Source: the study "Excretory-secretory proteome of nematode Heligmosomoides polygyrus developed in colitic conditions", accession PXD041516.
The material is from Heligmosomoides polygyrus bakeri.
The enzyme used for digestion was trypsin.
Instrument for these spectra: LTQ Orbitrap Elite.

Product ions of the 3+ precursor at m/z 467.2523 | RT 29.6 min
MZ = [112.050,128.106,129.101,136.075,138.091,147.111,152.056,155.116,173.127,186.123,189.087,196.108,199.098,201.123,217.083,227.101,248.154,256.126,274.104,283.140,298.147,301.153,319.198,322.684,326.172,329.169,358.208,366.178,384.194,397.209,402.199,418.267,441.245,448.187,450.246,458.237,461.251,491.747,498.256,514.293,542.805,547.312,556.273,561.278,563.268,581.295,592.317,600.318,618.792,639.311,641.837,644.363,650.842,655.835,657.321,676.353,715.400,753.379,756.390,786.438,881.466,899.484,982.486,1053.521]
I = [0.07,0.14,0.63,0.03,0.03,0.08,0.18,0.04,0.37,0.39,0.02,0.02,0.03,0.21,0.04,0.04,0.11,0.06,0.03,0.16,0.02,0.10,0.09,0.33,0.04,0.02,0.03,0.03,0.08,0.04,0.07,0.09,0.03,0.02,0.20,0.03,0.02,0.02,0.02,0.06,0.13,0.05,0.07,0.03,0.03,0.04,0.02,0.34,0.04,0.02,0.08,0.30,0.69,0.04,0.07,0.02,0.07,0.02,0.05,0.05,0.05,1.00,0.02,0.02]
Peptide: VTDGKP[Oxidation]AAPEVATK - 0.90
Chemical formula: C60H102N16O22
Monoisotopic mass: 1398.7355 Da
Matched intensity: 80%
Bonds covered: 12 of 13
Protein: DUF4794 domain-containing protein (HPBE_LOCUS426, A0A183F2Q1)
Protein positions: 229-242
Organism: Heligmosomoides polygyrus
Neutral mass: 1398.735 Da
Order not shown by the fragments: A12-T13
Annotation:
- 899.484: y9
- 650.842: y13 2+
- 129.101: y1-H2O
- 186.123: int(GK)
- 173.127: a2
- 600.318: y12 2+
- 322.684: y6 2+
- 644.363: y6
- 201.123: b2
- 450.246: y9 2+
- 542.805: y11 2+
- 301.153: int(DGK)
- 319.198: y3
- 418.267: y4
- 641.837: y13-H2O 2+
- 147.111: y1
- 715.400: y7
- 402.199: int(TDGK)
- 514.293: y10 2+
- 547.312: y5
- 756.390: b8
- 786.438: y8
- 881.466: y9-H2O
- 227.101: int(PE)
- 581.295: int(P[Oxidation]AAPEV)
- 326.172: int(PEV)
- 217.083: int(TD)
- 397.209: int(APEV)
- 274.104: int(TDG)
- 441.245: y9-H2O 2+
- 982.486: b10
- 461.251: parent-H2O 3+
- 491.747: b10 2+
- 498.256: int(PEVAT)
- 189.087: int(TD-CO)